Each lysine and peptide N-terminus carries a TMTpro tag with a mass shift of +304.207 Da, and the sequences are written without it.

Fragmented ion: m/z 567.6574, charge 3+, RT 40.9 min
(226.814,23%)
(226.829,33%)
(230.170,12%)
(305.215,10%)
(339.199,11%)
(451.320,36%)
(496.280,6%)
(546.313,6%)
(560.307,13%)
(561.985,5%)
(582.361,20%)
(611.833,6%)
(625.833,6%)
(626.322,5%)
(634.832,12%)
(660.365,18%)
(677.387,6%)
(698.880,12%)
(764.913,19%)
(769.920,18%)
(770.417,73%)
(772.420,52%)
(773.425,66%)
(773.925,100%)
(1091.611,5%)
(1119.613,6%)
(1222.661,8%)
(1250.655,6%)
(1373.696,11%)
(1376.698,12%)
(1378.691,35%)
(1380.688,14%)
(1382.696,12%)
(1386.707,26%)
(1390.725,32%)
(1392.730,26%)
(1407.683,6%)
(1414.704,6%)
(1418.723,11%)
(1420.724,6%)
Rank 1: TRDLNSQMK
Estimated confidence: 0.98
Modified residues: only the fixed ones
Chemical formula: C59[13C]14H127N17[15N]4O22S
Calculated mass: 1699.9536 Da
Precursor error: -1.9 ppm
Protein: ATP synthase subunit b (atpF, Q6MGM2)
Protein positions: 71-79
Labelled peaks: 451.320: y1, 582.361: y2, 660.365: b3-NH3, 560.307: b7++, 339.199: b3++, 305.215: cleaved tag, 1222.661: a8, 625.833: b8++, 496.280: b6++, 1250.655: b8, 677.387: b3, 1119.613: b7, 561.985: precursor-NH3+++, 1091.611: a7

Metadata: Organism of origin: Bdellovibrio bacteriovorus HD100. Conditions of this sample: strain: HD100 and K-12 MG1655; material: cell pellet; genotype: wild type; medium: Ca/HEPES buffer. Peptides were generated by digestion with trypsin. Instrument = Orbitrap Fusion Lumos.